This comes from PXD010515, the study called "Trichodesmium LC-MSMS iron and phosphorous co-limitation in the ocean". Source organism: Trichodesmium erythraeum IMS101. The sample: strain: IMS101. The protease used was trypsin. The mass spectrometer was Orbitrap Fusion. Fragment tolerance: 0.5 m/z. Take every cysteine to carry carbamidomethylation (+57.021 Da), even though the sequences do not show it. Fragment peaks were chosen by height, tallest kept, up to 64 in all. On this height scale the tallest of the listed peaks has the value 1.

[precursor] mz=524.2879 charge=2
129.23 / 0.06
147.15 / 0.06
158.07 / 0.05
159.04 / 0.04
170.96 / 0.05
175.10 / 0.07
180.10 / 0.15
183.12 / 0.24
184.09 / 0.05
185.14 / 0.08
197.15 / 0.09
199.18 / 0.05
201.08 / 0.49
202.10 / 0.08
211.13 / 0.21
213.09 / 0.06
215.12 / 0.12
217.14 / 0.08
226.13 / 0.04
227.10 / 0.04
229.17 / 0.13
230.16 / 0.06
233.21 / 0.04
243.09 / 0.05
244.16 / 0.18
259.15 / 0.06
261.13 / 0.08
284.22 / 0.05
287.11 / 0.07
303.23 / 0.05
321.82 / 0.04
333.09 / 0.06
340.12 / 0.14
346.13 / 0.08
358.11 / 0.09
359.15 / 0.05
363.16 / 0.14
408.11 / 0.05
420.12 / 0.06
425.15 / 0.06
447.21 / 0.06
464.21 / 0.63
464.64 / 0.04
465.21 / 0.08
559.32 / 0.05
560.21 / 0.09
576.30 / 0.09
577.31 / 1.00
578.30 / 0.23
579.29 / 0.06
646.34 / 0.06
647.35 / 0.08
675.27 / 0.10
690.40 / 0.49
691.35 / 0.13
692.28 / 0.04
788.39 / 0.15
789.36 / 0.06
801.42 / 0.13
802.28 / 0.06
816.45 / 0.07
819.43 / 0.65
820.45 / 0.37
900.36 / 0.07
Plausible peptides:
1. EVEILTSTR [99%]
Modified residues: none
Precursor mass error: +0.4 ppm
Intensity explained: 63%
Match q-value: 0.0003
Protein: Peptidase S16, lon-like (Tery_0478, Q118Z0)
Protein's organism: Trichodesmium erythraeum
Order not shown by the fragments: E1-V2, S7-T8
Annotated peaks: 158.07 (y1-NH3) | 175.10 (y1) | 201.08 (a2) | 211.13 (b2-H2O) | 229.17 (b2) | 259.15 (y2-NH3) | 340.12 (b3-H2O) | 346.13 (y3-NH3) | 358.11 (b3) | 363.16 (y3) | 447.21 (y4-NH3) | 464.21 (y4) | 559.32 (y5-H2O) | 560.21 (y5-NH3) | 577.31 (y5) | 578.30 (y5+i) | 690.40 (y6) | 691.35 (y6+i) | 801.42 (y7-H2O) | 802.28 (y7-H2O+i) | 819.43 (y7) | 820.45 (y7+i)